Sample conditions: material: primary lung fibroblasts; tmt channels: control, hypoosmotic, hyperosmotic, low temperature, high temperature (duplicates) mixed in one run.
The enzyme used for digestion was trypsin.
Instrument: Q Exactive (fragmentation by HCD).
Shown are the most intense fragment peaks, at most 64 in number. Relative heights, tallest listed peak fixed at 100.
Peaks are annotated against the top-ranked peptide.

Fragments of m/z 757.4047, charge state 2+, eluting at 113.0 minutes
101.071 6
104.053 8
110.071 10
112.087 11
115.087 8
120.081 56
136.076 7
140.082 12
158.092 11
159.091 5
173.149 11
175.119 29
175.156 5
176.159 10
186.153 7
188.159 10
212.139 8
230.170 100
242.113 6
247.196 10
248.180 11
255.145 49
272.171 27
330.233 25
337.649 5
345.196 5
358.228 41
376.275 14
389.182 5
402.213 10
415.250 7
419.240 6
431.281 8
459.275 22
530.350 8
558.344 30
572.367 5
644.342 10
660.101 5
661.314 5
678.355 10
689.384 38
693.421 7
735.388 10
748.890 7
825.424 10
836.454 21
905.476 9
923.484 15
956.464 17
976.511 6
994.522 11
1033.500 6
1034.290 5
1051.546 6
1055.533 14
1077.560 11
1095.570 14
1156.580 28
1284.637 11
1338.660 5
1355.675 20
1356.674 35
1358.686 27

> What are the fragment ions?
mz,ion
175.119,y1
272.171,y2
419.240,y3
678.355,y6
825.424,y7
956.464,y8
1055.533,y9
1156.580,y10
358.228,b1
459.275,b2
558.344,b3
689.384,b4
836.454,b5
923.484,b6
994.522,b7
1095.570,b8
158.092,y1-NH3
255.145,y2-NH3
402.213,y3-NH3
905.476,b6-H2O
976.511,b7-H2O
1077.560,b8-H2O
330.233,a1
431.281,a2
530.350,a3
748.890,precursor-NH3(2+)
101.071,Q immonium
104.053,M immonium
112.087,R-NH3 immonium
120.081,F immonium
230.170,intact tag

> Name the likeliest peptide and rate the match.
(+229.16)-QTVMFSATFPR
Match probability: 0.99
Alternative assignments: none found